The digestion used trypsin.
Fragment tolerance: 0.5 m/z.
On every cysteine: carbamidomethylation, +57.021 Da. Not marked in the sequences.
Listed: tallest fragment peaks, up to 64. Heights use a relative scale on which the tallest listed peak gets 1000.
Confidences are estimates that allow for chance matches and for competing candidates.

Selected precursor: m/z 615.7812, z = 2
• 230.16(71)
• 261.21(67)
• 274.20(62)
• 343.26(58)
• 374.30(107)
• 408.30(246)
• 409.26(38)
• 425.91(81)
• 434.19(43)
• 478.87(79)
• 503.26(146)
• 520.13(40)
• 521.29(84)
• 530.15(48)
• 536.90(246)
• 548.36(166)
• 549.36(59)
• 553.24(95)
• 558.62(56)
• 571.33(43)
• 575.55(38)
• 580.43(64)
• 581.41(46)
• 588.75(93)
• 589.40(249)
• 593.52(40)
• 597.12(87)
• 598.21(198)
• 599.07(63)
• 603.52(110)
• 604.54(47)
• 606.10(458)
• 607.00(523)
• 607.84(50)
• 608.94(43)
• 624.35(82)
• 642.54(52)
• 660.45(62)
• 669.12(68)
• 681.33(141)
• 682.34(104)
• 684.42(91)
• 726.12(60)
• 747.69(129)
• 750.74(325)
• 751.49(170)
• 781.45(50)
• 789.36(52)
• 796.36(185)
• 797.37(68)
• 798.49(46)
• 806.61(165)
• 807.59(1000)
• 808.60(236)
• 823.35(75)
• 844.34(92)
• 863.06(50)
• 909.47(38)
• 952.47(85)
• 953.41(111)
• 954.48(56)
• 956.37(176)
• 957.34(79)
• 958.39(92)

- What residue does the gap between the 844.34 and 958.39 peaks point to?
  The gap equals 114.05 and corresponds to asparagine (N), which has a residue mass of 114.04.

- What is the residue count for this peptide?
  10 residues long.

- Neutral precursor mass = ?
  1229.548 Da, the result of (m/z minus 1.00728) times 2.

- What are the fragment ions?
  parent-H2O^2 at 607.00 | y8^2 at 536.90 | y3 at 408.30 | y4-H2O at 503.26 | b8-NH3 at 953.41 | y6 at 844.34 | y7 at 958.39 | y5 at 684.42 | b8-H2O at 952.47 | y4 at 521.29 | b7 at 823.35 | y2 at 261.21 | b8-NH3+i at 954.48 | b5-NH3 at 530.15 | y3+i at 409.26

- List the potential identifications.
  ASNNCYIFNK
Confidence: very high

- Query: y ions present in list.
  y2, y3, y4, y5, y6, y7 and y8.

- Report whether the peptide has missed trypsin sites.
  No missed cleavages.

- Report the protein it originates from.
  Fascin (A0A8W8NIX7), residues 353 to 362; it is shared, with other genes numbering 3.

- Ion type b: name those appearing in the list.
  b7.